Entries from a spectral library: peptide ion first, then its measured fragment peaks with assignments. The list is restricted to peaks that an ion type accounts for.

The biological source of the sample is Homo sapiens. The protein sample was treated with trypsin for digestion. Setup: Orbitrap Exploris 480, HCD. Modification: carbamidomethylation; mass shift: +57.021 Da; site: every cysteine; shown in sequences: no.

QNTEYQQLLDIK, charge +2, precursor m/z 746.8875
129.102	33	y1-H2O
130.086	41	y1-NH3
136.076	35	immonium Y
147.113	80	y1
225.099	24	b2-H2O
226.081	39	b2-NH3
242.150	14	internal-QL
243.108	37	b2
257.124	15	internal-QQ
260.197	100	y2
327.130	46	b3-NH3
375.221	46	y3
456.175	17	b4-NH3
488.305	45	y4
601.392	35	y5
619.239	15	b5-NH3
712.424	19	y6-NH3
729.454	18	y6
737.876	56	prec-H2O++
840.489	37	y7-NH3
857.505	39	y7
987.457	16	b8-H2O
1020.569	70	y8
1149.617	28	y9
1215.563	35	b10-H2O
1250.662	39	y10
Estimated probability: 0.99

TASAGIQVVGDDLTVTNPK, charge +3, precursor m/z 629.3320
129.066	12	internal-AG
129.103	18	y1-H2O
145.097	53	a2
147.114	16	y1
173.056	10	internal-GD
173.093	38	b2
173.129	13	internal-TV-CO
183.113	11	internal-TV-H2O
187.143	21	internal-LT-CO
197.129	11	internal-LT-H2O
200.141	12	internal-QV-CO
201.125	19	internal-TV
215.140	19	internal-LT
216.098	15	internal-TN
228.135	14	internal-QV
242.114	12	b3-H2O
242.151	47	internal-IQ
244.166	66	y2
288.083	16	internal-GDD
299.173	12	internal-GIQ
315.168	14	internal-VTN
329.184	15	internal-SAGI
341.182	16	y3-NH3
358.208	32	y3
370.173	15	b5-H2O
387.152	15	internal-VGDD
388.184	23	b5
459.257	58	y4
473.269	13	a6
483.259	24	b6-H2O
501.270	27	b6
558.326	55	y5
611.318	27	b7-H2O
659.372	84	y6
710.385	21	b8-H2O
728.397	35	b8
772.458	14	y7
887.484	21	y8
1002.511	24	y9
1041.514	13	y10-H2O
1059.535	100	y10
1158.598	33	y11
Estimated probability: 0.99

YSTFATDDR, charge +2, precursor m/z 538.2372
120.081	18	immonium F
136.076	100	immonium Y
175.119	27	y1
219.112	2	internal-FA
221.128	19	internal-TF-CO
223.108	27	a2
231.112	3	internal-TF-H2O
233.092	14	b2-H2O
249.124	5	internal-TF
251.102	11	b2
273.121	3	y2-NH3
290.146	34	y2
334.139	12	b3-H2O
404.186	3	y7-H2O++
405.174	5	y3
489.195	2	y4-NH3
506.219	21	y4
559.245	3	y5-H2O
560.234	2	y5-NH3
577.257	56	y5
724.324	41	y6
807.363	2	y7-H2O
808.346	2	y7-NH3
825.374	42	y7
894.397	3	y8-H2O
912.406	30	y8
Estimated probability: 0.99